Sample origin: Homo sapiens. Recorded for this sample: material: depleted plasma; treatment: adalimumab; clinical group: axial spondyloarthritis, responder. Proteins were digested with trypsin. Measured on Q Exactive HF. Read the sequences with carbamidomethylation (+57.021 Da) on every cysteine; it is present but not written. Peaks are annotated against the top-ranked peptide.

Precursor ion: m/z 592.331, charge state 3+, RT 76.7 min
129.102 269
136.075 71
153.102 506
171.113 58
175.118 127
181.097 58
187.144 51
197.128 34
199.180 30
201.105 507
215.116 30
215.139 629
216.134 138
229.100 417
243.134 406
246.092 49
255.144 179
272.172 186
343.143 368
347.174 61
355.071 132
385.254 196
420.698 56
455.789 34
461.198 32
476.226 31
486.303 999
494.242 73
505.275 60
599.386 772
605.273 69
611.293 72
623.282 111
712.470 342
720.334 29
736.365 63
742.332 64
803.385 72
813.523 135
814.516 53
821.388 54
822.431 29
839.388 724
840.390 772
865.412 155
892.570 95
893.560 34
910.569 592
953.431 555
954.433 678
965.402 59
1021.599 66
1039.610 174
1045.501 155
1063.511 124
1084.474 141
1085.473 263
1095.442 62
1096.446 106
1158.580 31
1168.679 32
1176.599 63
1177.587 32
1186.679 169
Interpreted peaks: 175.118: y1, 215.139: a2, 216.134: SK internal, 243.134: b2, 255.144: y2-17, 272.172: y2, 347.174: MSK internal, 385.254: y3, 455.789: y8(2+), 486.303: y4, 494.242: MSKF internal, 599.386: y5, 712.470: y6, 736.365: b6, 813.523: y7, 865.412: b7, 910.569: y8, 1021.599: y9-18, 1039.610: y9, 1045.501: b9-18, 1063.511: b9, 1158.580: b10-18, 1168.679: y10-18, 1176.599: b10, 1186.679: y10
Match: LEMSKFQ(+0.98)PTLLTLPR - 0.99
Backbone bonds with an ion: 11 of 14; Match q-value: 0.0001